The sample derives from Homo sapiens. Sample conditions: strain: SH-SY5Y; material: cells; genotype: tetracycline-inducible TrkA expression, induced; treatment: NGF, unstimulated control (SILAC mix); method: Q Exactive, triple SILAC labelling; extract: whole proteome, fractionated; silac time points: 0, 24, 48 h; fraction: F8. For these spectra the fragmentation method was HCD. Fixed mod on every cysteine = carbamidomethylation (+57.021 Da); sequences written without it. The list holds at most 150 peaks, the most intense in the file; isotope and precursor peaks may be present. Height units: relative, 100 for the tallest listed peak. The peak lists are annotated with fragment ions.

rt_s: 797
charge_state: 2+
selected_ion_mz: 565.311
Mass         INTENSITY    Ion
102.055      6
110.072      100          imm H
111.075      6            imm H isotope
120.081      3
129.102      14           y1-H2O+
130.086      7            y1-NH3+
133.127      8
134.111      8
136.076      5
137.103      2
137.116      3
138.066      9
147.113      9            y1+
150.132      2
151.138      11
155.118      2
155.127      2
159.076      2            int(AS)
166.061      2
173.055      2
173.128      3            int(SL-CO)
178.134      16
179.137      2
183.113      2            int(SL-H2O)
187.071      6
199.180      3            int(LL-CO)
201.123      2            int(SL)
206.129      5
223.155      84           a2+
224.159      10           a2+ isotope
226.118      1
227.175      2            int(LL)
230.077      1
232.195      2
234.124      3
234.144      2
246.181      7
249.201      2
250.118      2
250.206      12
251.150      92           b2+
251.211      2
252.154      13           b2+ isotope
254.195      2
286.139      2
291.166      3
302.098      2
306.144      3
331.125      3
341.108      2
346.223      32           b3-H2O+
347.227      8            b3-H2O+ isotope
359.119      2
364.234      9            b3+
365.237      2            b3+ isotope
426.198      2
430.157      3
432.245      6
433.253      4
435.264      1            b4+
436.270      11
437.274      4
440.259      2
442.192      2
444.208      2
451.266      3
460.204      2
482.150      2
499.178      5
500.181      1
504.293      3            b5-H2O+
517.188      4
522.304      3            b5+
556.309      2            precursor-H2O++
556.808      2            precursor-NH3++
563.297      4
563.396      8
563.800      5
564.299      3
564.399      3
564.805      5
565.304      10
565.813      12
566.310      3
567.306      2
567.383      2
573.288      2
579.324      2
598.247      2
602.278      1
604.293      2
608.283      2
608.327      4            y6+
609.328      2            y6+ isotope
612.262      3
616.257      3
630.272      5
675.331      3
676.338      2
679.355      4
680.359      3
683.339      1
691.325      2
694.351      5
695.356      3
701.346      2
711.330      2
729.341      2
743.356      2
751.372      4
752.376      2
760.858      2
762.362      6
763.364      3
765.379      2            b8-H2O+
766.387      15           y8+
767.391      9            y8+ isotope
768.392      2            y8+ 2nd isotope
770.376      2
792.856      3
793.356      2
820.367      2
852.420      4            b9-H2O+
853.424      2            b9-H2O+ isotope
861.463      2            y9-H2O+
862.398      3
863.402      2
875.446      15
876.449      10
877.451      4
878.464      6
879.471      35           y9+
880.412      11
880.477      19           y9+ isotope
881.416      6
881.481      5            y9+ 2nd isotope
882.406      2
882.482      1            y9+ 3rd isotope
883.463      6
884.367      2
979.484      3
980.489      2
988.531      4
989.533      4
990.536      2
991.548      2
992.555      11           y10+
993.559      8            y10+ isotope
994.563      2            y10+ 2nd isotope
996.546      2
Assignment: HLLASSSSSLK 0.85
Modifications: none
Formula: C48H84N14O17
Theoretical neutral mass: 1128.6139 Da
Cleavages seen: 6 of 10
Observed mass: 1128.607 Da
Order not shown by the fragments: S6-L10